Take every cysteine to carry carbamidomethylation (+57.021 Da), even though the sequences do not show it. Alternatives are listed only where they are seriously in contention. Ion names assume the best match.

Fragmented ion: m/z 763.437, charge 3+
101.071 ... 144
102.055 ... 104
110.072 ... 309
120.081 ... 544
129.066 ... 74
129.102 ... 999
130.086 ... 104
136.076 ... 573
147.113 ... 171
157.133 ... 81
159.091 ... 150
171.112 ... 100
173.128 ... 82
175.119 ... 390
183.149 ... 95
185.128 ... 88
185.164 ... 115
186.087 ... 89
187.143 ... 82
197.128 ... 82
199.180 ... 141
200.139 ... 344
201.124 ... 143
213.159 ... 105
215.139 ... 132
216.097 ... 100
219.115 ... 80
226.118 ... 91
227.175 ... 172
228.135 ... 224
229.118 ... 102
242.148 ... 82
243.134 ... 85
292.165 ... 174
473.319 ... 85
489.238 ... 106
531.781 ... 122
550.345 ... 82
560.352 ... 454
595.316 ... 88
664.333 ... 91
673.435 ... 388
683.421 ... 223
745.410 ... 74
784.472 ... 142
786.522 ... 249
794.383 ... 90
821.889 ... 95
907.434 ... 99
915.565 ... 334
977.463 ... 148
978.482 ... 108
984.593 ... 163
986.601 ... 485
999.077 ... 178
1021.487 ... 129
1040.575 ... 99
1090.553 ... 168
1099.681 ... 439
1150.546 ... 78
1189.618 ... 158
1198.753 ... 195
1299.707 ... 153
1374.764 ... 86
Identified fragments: [(175.12, "y1 +R"), (473.32, "y4 +AVK"), (560.35, "y5 +S"), (673.44, "y6 +L"), (786.52, "y7 +L"), (915.57, "y8 +E"), (986.60, "y9 +A"), (1099.68, "y10 +L"), (550.35, "y10++"), (1198.75, "y11 +V"), (999.08, "y19++"), (292.17, "b2 +YK"), (664.33, "b6"), (977.46, "b9 +QNA"), (489.24, "b9++"), (1090.55, "b10 +L"), (1189.62, "b11 +V"), (595.32, "b11++"), (683.42, "y13-NH3++"), (157.13, "internal AL-CO"), (171.11, "internal AV"), (173.13, "internal LS-CO"), (185.13, "internal AL"), (185.16, "internal LV-CO"), (186.09, "internal NA"), (199.18, "internal LL-CO"), (200.14, "internal VQ-CO"), (201.12, "internal LS"), (213.16, "internal LV"), (215.14, "internal EL-CO"), (227.18, "internal LL"), (228.14, "internal VQ"), (243.13, "internal EL"), (101.07, "immonium Q"), (102.06, "immonium E"), (136.08, "immonium Y")]
Proposed sequence: YKGESVQNALVLAELLSAVKR
How sure: confident, 99%
Mods: none
Elemental formula: C102H174N28O31
Calculated mass: 2287.2900 Da
Intensity explained: 61%
Cleavages seen: 12 of 20
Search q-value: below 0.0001
Protein: Transmembrane protein 87A (Tmem87a, Q8BXN9)
Species: Mus musculus
Measured neutral mass: 2287.289 Da
Order taken from the database: Y1-K2, G3-V6, Q7-A9, A18-K20

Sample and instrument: The sample under study is from Mus musculus. The proteins had been digested by trypsin.